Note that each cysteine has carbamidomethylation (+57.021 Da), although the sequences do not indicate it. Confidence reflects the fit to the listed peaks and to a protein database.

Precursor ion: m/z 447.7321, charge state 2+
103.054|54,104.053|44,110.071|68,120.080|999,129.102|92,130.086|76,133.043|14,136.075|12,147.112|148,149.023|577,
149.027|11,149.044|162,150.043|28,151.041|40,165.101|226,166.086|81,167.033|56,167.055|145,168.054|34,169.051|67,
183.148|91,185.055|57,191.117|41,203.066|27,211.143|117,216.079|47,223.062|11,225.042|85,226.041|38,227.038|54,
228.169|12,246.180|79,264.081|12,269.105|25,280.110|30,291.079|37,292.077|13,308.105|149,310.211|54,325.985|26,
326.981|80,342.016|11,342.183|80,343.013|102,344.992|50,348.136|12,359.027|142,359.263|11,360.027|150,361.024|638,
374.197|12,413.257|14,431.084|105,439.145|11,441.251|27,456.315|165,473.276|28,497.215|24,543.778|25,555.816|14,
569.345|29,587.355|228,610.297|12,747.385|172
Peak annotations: 120.080 -> imm(F); 587.355 -> y5; 747.385 -> y6; 456.315 -> y4; 308.105 -> b2; 147.112 -> y1; 129.102 -> y1-H2O; 342.183 -> internal-MPL; 246.180 -> y2; 130.086 -> y1-NH3; 310.211 -> internal-PLV; 104.053 -> imm(M); 280.110 -> a2; 441.251 -> internal-MPLV; 133.043 -> imm(C(cam)); 374.197 -> y6(2+); 228.169 -> y2-H2O; 439.145 -> b3; 359.263 -> y3
Peptide matches:
  FCMPLVK (99%)
Mods: only the fixed ones
Calculated mass: 893.4503 Da
Precursor error: -0.7 ppm
Source protein: Aldedh domain-containing protein (Bma-alh-11, A0A4E9F583)
Protein positions: 197-203
Organism: Brugia malayi

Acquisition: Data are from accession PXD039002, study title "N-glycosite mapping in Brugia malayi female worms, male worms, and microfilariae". This one is from Brugia malayi. Worm lysis in SDS/DTT, FASP trypsin digestion, optional Fbs1-GYR N-glycopeptide enrichment, PNGase F deglycosylation in 18O water; nanoLC C18 (Aurora 25 cm) 180 min gradient, Q Exactive, top-10 stepped-energy HCD, technical triplicates. Sample conditions: material: whole worms; time: adult female; treatment: PNGase F deglycosylation in 18O water; extract: total tryptic peptides (no enrichment). Proteins were proteolysed with trypsin. Instrument and fragmentation method: Q Exactive, HCD.